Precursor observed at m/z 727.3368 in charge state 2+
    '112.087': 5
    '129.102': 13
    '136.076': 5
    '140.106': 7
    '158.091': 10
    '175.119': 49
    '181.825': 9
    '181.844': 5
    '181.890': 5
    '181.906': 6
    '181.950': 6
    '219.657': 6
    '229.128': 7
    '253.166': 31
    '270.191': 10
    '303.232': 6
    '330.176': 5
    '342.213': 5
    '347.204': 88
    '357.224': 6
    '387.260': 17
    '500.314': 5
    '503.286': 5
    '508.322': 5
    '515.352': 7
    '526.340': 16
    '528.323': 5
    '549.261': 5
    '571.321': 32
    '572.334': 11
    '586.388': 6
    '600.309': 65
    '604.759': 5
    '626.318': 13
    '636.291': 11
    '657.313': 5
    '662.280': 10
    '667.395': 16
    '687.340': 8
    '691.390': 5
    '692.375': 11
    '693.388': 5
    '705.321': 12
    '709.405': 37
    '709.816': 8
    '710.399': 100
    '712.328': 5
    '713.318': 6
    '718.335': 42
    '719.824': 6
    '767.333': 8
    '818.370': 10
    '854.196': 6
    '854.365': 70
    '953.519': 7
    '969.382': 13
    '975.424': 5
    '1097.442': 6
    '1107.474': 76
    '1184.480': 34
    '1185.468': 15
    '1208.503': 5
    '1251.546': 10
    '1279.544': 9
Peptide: LRSQDSMSSDTAR
Match probability: 0.99
Molecular formula: C55H96N20O24S
Calculated mass: 1452.6627 Da
Mass error: -2.5 ppm
Matched intensity: 57%
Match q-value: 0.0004
Protein: DNA replication licensing factor MCM3 (MCM3, P25205)
Protein positions: 597-609
Protein's organism: Homo sapiens
Precursor neutral mass: 1452.659 Da
Stretches of unproven order: L1-R2, S9-D10
Assigned peaks:
112.087,imm(R-NH3)
158.091,y1-NH3
175.119,y1
229.128,y2-NH3
253.166,b2-NH3
270.191,b2
330.176,y3-NH3
347.204,y3
357.224,b3
549.261,y5
600.309,b5
604.759,b11++
636.291,y6
662.280,y12-NH3++
687.340,b6
718.335,parent-H2O++
767.333,y7
818.370,b7
854.365,y8
969.382,y9
975.424,b9-NH3
1097.442,y10
1107.474,b10
1184.480,y11
1208.503,b11
1279.544,b12

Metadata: Species sampled: Homo sapiens. Conditions of this sample: strain: U2OS; material: cells (histone gel bands from total extract). For digestion, trypsin was used. Fragmentation by HCD; spectra measured on Q Exactive HF.